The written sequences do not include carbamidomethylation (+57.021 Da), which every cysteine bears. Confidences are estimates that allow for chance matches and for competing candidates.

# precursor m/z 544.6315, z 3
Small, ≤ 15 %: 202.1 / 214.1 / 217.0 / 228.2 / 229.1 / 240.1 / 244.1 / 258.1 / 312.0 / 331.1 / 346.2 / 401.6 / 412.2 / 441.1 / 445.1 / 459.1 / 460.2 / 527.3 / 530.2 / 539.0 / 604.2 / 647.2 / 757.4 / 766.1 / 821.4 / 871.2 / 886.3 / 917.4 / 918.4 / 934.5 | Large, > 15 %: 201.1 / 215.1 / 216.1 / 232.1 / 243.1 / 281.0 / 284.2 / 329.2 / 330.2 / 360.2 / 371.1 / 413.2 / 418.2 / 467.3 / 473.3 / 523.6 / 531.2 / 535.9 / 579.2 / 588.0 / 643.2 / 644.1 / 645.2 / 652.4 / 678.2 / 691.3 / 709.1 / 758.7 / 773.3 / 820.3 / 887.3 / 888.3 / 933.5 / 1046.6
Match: TNLEQILESMLGKR
ID confidence: very strong, 99%
Mass error: +0.9 ppm
Share of listed intensity explained: 37%
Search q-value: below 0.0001
Protein: DNA polymerase III subunit tau (dnaX, P09122)
Organism: Bacillus subtilis
Order not shown by the fragments: G12-R14
What each peak is:
360.2,y3
473.3,y4
604.2,y5
691.3,y6
346.2,y6²⁺
820.3,y7
933.5,y8
467.3,y8²⁺
1046.6,y9
588.0,y10²⁺
652.4,y11²⁺
709.1,y12²⁺
766.1,y13²⁺
216.1,b2
329.2,b3
312.0,y8³⁺ or b3-NH3
821.4,y7 M+1
934.5,y8 M+1

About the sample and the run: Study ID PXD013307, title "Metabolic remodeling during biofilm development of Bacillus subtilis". Sampled organism(s): Bacillus subtilis subsp. subtilis NCIB 3610 = ATCC 6051 = DSM 10. Conditions of this sample: strain: NCIB 3610; material: pellicle biofilm cells; time: 28 h. Proteolytic enzyme: trypsin. The fragments were produced by HCD. Fragment m/z values are accurate only to about 0.5.